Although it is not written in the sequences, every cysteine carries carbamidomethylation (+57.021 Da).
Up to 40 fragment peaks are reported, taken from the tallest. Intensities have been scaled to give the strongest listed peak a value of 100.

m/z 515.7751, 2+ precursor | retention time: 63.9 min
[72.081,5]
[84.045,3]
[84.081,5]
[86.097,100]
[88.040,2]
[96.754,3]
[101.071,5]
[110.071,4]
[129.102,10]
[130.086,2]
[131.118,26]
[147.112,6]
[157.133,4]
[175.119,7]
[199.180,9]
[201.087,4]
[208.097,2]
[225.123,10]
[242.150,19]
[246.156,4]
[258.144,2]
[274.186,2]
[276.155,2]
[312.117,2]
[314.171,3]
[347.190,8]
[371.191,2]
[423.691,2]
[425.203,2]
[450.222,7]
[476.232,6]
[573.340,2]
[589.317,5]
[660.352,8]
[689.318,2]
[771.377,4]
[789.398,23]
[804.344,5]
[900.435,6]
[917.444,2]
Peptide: LQEAIEAEK
Confidence: secure
Next best: -
Modified residues: none | Theoretical neutral mass: 1029.5342 Da | Intensity explained: 76% | Cleavages seen: 8 of 8 | From protein: ATP synthase subunit b (TRIADDRAFT_63741, B3RRP7) | Position in protein: 142-150 | Precursor neutral mass: 1029.536 Da | Residues whose order the peaks leave open: none
Fragment matches:
imm(E-H2O)	84.045
imm(K-NH3)	84.081
imm(L/I)	86.097
imm(Q)	101.071
y1-H2O	129.102
y1-NH3	130.086
y1	147.112
internal EA	201.087
b2-NH3	225.123
b2	242.150
y2-H2O	258.144
y2	276.155
internal EAI	314.171
y3	347.190
b3	371.191
b4-NH3	425.203
y8-H2O 2+	450.222
y4	476.232
y5	589.317
y6	660.352
y7-H2O	771.377
y7	789.398
y8-NH3	900.435
y8	917.444

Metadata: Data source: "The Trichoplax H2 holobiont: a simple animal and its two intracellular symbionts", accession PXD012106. The sample under study is from Trichoplax sp. H2. Experimental condition: material: whole animals. Digested with trypsin. Fragmentation was carried out by HCD, with Q Exactive as the instrument.